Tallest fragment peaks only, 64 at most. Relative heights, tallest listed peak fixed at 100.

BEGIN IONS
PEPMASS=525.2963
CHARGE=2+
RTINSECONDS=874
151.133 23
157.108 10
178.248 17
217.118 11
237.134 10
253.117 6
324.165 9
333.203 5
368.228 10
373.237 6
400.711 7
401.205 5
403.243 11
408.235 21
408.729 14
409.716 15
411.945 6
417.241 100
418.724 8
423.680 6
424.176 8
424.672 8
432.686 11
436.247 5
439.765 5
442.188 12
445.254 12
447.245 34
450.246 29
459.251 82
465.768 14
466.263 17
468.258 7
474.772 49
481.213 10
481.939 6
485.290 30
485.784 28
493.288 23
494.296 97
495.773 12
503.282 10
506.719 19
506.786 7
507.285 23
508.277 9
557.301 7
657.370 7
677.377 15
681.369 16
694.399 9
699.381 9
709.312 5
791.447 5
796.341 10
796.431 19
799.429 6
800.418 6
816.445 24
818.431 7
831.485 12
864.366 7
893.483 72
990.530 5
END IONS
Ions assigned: y_2 +PT 217.12 | y_5 +PSR 557.30 | y_7 +AA 699.38 | y_8 +P 796.43 | y_9 +P 893.48 | y_9++ 447.25 | b_5 493.29 | b_7 +PS 677.38 | b_8++ +R 417.24 | b_9++ +P 465.77 | y_7-H2O 681.37 | b_2-NH3 237.13 | b_3-H2O 333.20 | b_8-NH3 816.45 | b_8-H2O++ 408.24 | b_8-NH3++ 408.73
Top candidate: RPPAAPSRPT (prob. 99%)
Formula: C45H76N16O13
Calculated monoisotopic mass: 1048.5778 Da
Mass error: +0.3 ppm
Bond coverage: 7 of 9
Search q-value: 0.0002
Protein's organism: Homo sapiens
Precursor neutral mass: 1048.578 Da
Residues the ladder does not order: P6-S7

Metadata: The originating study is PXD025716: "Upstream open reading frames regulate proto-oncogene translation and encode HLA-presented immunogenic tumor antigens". Sampled organism(s): Homo sapiens. Protease digestion: not performed. Fragmentation method: CID.